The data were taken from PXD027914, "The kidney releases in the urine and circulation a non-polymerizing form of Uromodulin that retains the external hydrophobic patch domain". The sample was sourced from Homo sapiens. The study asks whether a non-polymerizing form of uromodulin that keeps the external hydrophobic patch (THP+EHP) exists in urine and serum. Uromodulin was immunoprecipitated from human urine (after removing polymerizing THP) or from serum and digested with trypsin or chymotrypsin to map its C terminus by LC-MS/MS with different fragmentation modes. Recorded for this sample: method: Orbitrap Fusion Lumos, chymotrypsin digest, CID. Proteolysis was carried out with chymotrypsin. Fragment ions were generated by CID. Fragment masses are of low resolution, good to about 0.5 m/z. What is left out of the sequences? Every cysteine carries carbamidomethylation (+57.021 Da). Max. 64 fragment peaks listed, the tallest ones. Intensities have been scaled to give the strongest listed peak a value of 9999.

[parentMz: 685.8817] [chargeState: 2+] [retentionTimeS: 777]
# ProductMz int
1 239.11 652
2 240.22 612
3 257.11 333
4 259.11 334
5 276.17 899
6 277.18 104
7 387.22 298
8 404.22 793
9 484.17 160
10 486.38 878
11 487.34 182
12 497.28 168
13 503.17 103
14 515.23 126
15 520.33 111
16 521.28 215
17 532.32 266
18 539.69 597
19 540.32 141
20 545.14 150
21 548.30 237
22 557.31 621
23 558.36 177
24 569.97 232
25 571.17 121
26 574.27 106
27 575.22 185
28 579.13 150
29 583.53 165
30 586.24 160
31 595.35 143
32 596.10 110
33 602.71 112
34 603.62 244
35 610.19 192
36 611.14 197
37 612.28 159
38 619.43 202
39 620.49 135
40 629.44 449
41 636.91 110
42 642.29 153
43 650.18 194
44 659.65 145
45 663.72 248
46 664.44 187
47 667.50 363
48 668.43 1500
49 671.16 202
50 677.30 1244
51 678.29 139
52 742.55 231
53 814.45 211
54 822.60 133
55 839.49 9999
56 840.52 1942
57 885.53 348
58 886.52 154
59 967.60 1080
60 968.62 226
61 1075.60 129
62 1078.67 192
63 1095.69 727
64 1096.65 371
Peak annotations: 486.38 is y4; 557.31 is y5 +A; 742.55 is y7 +GQ; 839.49 is y8 +P; 967.60 is y9 +K; 1095.69 is y10 +Q; 548.30 is y10^2+; 276.17 is b2 +FQ; 404.22 is b3 +Q; 532.32 is b4 +K; 629.44 is b5 +P; 814.45 is b7 +GQ; 885.53 is b8 +A; 667.50 is y6-H2O; 259.11 is b2-NH3; 387.22 is b3-NH3; 668.43 is b6-H2O or y6-NH3; 487.34 is y4 iso1; 558.36 is y5 iso1; 840.52 is y8 iso1; 886.52 is b8 iso1; 968.62 is y9 iso1; 1096.65 is y10 iso1
Potential peptides:
1. FQQKPGQAPRTL (0.99)
Mass error: +1.6 ppm | Intensity explained: 71% | Bond coverage: 6 of 11 | Source protein: Immunoglobulin lambda variable 7-46 (IGLV7-46, A0A075B6I9) | Species: Homo sapiens | Observed mass: 1369.749 Da | Residues whose order the peaks leave open: F1-Q2, G6-Q7, P9-L12